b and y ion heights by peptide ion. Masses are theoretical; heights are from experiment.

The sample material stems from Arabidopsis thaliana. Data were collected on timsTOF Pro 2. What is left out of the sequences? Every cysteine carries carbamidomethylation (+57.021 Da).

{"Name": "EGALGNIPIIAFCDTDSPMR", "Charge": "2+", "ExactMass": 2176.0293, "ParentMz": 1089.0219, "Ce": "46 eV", "m_z": [371.193,403.212,490.244,542.257,655.341,706.319,752.394,821.346,865.478,978.562,981.376,1049.599,1128.445,1199.482,1425.650,1471.725,1522.703], "intensity": [0.760,1.000,0.413,0.452,0.771,0.480,0.307,0.743,0.151,0.324,0.648,0.665,0.413,0.291,0.464,0.531,0.553], "annotation": ["b4","y3","y4","b6","b7","y6","b8","y7","b9","b10","y8","b11","y9","y10","y12","b14","y13"]}

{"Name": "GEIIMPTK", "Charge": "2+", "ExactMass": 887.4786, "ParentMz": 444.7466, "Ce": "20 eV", "m_z": [300.155,345.213,476.254,589.338,702.422], "intensity": [0.453,0.579,0.363,0.326,1.000], "annotation": ["b3","y3","y4","y5","y6"]}

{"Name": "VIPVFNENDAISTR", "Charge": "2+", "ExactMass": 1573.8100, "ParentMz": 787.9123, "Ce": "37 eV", "m_z": [476.283,547.320,556.349,662.347,1166.544], "intensity": [1.000,1.000,0.198,0.431,0.276], "annotation": ["y4","y5","b5","y6","y10"]}

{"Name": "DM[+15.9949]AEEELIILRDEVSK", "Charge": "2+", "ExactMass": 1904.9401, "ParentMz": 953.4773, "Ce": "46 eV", "m_z": [333.213,334.107,462.256,577.283,592.192,721.234,733.384,834.319,846.468,947.403,1444.699], "intensity": [0.993,0.728,0.306,0.762,0.653,0.449,0.347,1.000,0.435,0.476,0.347], "annotation": ["y3","b3","y4","y5","b5","b6","y6","b7","y7","b8","b12"]}

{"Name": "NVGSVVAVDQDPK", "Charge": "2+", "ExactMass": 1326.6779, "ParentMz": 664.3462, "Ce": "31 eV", "m_z": [214.119,358.172,487.251,602.278,627.346,701.346,772.384,871.452,970.520,1057.552,1114.574], "intensity": [0.761,0.734,0.410,0.569,0.404,0.415,1.000,0.660,0.330,0.420,0.298], "annotation": ["b2","b4","y4","y5","b7","y6","y7","y8","y9","y10","y11"]}